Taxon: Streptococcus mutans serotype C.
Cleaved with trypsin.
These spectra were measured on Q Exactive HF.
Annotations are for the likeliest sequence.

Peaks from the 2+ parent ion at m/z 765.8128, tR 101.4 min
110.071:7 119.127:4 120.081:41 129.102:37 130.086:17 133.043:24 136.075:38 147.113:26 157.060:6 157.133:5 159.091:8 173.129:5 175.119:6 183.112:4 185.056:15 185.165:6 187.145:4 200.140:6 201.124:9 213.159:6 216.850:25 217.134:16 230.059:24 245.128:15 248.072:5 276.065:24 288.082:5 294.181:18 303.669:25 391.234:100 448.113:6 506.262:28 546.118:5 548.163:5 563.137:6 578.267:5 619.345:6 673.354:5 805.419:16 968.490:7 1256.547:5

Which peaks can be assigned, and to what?
120.081 (F immonium); 129.102 (y1-H2O); 130.086 (y1-NH3); 133.043 (a1); 136.075 (Y immonium); 147.113 (y1); 159.091 (W immonium); 217.134 (internal PF-CO); 245.128 (internal PF); 248.072 (a2); 276.065 (b2); 288.082 (internal DGD); 294.181 (y2); 391.234 (y3); 448.113 (b4); 506.262 (y4); 563.137 (b5); 619.345 (y5); 805.419 (y6); 968.490 (y7)

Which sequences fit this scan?
C(cam)DGDDYWIDPFK (confidence 0.99)

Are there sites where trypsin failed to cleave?
No site was missed.

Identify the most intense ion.
Ion: y3. m/z: 391.234. Corresponds to the last 3 residues (PFK), charge 1+.

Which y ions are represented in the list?
y1, y2, y3, y4, y5, y6 and y7.

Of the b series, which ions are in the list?
b2, b4 and b5.